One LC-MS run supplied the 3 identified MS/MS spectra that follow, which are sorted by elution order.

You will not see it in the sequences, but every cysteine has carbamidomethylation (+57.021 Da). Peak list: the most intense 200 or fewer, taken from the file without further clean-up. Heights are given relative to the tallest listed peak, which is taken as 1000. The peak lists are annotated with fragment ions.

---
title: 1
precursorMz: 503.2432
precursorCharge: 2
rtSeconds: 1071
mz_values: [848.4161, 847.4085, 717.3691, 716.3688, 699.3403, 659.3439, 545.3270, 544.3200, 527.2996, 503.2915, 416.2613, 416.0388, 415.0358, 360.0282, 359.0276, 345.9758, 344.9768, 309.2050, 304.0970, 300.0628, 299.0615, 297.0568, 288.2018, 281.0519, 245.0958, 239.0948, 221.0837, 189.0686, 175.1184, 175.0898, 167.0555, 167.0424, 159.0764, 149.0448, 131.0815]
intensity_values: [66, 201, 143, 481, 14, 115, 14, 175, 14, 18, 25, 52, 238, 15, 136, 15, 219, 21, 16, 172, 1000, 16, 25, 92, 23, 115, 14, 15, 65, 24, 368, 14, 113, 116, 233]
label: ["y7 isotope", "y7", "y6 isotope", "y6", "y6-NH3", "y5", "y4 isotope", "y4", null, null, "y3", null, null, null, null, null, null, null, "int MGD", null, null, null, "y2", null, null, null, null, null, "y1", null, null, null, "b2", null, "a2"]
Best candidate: SAMGDQQLR
Chance of being right: 99%
Could also be: -
Cleavages seen: 7 of 8

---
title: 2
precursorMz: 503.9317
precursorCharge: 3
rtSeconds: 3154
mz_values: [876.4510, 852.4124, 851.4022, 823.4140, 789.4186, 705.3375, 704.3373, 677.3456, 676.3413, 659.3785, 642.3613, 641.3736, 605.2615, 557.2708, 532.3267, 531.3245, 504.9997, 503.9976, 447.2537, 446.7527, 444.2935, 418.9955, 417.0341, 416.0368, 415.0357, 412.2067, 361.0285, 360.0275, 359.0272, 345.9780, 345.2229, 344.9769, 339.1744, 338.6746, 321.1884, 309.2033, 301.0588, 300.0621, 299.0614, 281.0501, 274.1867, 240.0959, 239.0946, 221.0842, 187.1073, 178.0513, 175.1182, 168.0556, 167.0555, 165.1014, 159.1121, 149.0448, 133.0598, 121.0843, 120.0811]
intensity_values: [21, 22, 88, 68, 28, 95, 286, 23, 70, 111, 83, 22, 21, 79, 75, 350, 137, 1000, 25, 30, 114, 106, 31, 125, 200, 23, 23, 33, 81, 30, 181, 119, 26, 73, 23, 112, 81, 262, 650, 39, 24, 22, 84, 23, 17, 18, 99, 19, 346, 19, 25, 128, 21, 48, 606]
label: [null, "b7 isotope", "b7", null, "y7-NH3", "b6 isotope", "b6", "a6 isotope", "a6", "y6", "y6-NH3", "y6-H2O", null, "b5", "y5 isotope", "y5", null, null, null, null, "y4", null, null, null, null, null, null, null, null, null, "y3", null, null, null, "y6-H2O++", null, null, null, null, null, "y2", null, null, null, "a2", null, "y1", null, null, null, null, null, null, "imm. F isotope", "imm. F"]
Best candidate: VDRDAFFQSVAVR
Chance of being right: 99%
Could also be: -
Cleavages seen: 8 of 12

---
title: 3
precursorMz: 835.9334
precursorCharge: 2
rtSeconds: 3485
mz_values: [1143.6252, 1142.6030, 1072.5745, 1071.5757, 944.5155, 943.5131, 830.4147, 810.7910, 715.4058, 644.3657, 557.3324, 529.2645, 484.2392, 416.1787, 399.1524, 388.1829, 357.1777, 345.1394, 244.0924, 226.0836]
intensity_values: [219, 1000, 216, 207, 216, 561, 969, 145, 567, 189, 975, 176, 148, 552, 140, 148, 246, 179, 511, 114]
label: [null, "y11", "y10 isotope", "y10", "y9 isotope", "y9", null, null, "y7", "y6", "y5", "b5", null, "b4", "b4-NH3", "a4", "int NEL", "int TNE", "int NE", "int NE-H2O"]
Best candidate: ATNELAQLDASPLAEK
Chance of being right: 99%
Could also be: -
Cleavages seen: 7 of 15

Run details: Virions purified by sucrose gradient, lysed in 0.5% SDS at 65°C, TCA precipitated, reduced with DTT, alkylated with iodoacetamide, trypsin digested; nanoLC-MS/MS on EASY-nLC 1200 with Q Exactive Plus, Mascot search. Recorded for this sample: organism: Medusavirus; material: purified virus particles; extract: whole virion proteins, tryptic digest; genome: AP018495. The protease here was trypsin. Source instrument: Q Exactive Plus.